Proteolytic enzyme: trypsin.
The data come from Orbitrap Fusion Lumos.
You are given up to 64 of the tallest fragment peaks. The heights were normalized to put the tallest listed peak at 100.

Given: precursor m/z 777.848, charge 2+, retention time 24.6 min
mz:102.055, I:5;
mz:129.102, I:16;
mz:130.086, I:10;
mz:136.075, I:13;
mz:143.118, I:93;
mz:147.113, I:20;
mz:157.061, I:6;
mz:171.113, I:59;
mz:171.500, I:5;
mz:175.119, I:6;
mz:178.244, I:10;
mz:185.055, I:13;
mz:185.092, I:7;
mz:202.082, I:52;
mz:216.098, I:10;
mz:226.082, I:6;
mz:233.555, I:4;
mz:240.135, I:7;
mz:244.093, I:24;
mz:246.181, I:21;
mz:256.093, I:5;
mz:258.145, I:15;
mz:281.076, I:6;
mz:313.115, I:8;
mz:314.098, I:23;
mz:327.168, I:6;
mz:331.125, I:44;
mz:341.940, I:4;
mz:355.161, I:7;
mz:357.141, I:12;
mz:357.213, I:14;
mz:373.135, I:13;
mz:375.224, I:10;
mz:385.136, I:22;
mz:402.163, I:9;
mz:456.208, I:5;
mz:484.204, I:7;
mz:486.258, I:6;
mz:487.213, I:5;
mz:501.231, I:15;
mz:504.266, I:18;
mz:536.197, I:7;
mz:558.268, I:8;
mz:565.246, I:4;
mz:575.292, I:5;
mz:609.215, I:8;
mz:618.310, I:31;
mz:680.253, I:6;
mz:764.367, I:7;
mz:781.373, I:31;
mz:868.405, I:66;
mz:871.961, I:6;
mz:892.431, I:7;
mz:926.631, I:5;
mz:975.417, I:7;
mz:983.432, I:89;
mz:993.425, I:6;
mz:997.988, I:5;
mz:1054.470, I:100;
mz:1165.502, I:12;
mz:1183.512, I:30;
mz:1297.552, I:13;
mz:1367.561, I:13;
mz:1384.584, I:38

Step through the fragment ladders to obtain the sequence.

Since the precursor at m/z 777.848 has charge 2+, its neutral mass is 1553.681 Da.

y ions in order from the C-terminus, measured from water plus a proton (19.018):
y1 147.113: +128.095 = K
y2 246.181: +99.068 = V
y3 375.224: +129.043 = E
y4 504.266: +129.042 = E
y5 618.310: +114.044 = N
y6 781.373: +163.063 = Y
y7 868.405: +87.032 = S
y8 983.432: +115.027 = D
y9 1054.470: +71.038 = A
y10 1183.512: +129.042 = E
y11 1297.552: +114.040 = N
y12 1384.584: +87.032 = S
From the last y ion up to MH+: 170.10 = maybe A + V, or G + L/I; order not shown

Starting from a proton (1.007), the b series reads from the N-terminus:
b2 171.113: +170.106 = maybe A + V, or G + L/I; order not shown
b3 258.145: +87.032 = S
b5 501.231: +243.086 = maybe D + Q, or E + N, or G + W; order not shown

Partial sequence: [170.106 Da]SNEADSYNEEVK.

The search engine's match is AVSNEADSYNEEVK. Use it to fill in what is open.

AV accounts for the 170.106 gap (calc. 170.106).
The peptide's calculated mass is 1553.685 Da.

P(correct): 99%
Matched peaks:
- y1, 147.113
- y2, 246.181
- y3, 375.224
- y4, 504.266
- y5, 618.310
- y6, 781.373
- y7, 868.405
- y8, 983.432
- y9, 1054.470
- y10, 1183.512
- y11, 1297.552
- y12, 1384.584
- b2, 171.113
- b3, 258.145
- b5, 501.231
- y1-H2O, 129.102
- y1-NH3, 130.086
- y3-H2O, 357.213
- y4-H2O, 486.258
- y10-H2O, 1165.502
- y12-NH3, 1367.561
- b3-H2O, 240.135
- b4-NH3, 355.161
- b5-NH3, 484.204
- a2, 143.118
- int(SN), 202.082
- int(NE-CO), 216.098
- int(NE-H2O), 226.082
- int(NE), 244.093
- int(SNE-H2O), 313.115
- int(SNE), 331.125
- int(NEE), 373.135
- int(SNEA), 402.163
- int(YNEE), 536.197
- imm(E), 102.055
- imm(Y), 136.075